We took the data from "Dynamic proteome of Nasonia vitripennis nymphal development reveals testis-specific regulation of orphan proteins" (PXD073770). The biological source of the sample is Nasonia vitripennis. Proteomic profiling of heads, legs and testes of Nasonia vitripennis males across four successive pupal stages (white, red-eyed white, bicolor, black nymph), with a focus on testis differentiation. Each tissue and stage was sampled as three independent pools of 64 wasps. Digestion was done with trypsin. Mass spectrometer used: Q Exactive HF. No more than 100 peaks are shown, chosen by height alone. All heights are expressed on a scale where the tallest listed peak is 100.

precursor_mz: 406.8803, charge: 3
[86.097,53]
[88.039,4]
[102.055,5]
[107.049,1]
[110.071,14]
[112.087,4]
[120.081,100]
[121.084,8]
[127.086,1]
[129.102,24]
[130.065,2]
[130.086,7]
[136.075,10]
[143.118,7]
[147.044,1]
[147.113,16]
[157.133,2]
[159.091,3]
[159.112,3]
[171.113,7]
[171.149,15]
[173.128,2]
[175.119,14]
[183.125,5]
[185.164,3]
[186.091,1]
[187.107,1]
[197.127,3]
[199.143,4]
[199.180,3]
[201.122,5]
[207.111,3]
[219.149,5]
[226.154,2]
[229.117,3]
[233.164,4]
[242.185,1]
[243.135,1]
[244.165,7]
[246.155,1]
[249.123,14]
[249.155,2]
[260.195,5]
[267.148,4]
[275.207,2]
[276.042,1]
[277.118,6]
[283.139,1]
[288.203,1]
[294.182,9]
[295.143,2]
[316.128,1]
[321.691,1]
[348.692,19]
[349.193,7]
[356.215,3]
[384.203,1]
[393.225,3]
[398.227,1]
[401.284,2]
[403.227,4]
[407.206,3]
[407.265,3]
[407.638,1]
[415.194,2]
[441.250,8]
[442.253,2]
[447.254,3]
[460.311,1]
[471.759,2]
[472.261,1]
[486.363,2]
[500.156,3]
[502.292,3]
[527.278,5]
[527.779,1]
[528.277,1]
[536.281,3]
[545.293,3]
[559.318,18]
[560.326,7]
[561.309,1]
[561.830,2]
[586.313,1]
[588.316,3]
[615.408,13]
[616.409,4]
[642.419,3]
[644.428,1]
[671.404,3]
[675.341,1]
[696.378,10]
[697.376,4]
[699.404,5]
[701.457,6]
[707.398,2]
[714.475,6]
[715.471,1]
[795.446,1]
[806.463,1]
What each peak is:
y1 +R	175.119
y3 +LD	403.227
y4 +V	502.292
y5 +G	559.318
y6 +H	696.378
y6++	348.692
y7 +V	795.446
y7++	398.227
y8++ +F	471.759
y9++ +E	536.281
b2 +FE	277.118
y9-H2O++	527.278
a2	249.123
LD-CO internal	201.122
LD internal	229.117
FVH internal	384.203
VHGV internal	393.225
Imm-L/I	86.097
Imm-D	88.039
Imm-E	102.055
Imm-H	110.071
Imm-R-NH3	112.087
Imm-F	120.081
Imm-F 13C	121.084
y6++ 13C	349.193
y8++ 13C	472.261
y9-H2O++ 13C	527.779
y9-H2O++ 13C2	528.277
y5 13C	560.326
y6 13C	697.376
Proposed sequence: FEFVHGVLDR (confidence 0.99)
Formula: C57H83N15O15 | Protein match: Phenylalanine--tRNA ligase beta subunit (A0A7M6UUY0) | Location: 506-515 | Protein's organism: Nasonia vitripennis | Residues the ladder does not order: L8-D9